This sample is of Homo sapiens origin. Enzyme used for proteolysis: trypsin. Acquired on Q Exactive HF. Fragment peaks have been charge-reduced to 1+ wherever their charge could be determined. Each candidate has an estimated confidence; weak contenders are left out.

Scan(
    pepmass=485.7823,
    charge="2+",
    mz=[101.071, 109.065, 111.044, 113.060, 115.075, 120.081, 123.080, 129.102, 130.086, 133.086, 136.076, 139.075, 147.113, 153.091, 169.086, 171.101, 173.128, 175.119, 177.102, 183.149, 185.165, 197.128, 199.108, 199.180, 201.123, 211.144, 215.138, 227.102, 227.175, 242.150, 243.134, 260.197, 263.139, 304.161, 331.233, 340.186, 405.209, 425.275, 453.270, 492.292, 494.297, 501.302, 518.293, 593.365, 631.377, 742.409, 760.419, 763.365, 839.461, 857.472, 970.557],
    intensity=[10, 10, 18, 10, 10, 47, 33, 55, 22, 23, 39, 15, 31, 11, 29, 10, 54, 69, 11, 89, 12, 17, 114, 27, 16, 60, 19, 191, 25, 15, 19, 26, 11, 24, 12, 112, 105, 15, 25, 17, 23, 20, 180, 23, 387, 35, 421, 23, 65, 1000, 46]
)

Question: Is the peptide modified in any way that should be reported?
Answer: No reportable modification.

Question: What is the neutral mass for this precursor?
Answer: (m/z − 1.00728) × 2 = 969.550 Da.

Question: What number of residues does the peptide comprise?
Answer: Length: 8 residues.

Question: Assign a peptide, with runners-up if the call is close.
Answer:
  LPELLTER	99%

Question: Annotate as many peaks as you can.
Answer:
y1+ 175.119
y2+ 304.161
y3+ 405.209
y4+ 518.293
y5+ 631.377
y6+ 760.419
y7+ 857.472
b2+ 211.144
b3+ 340.186
b4+ 453.270
y6-H2O+ 742.409
y7-H2O+ 839.461
a2+ 183.149
a4+ 425.275
p+ 970.557
LT-H2O internal 197.128
PE-CO internal 199.108
LL-CO internal 199.180
LT internal 215.138
PE internal 227.102
LL internal 227.175
EL internal 243.134

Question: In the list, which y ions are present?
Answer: y1, y2, y3, y4, y5, y6 and y7.

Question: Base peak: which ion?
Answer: Peak m/z 857.472 -> y7+: the last 7 residues (PELLTER), charge 1+.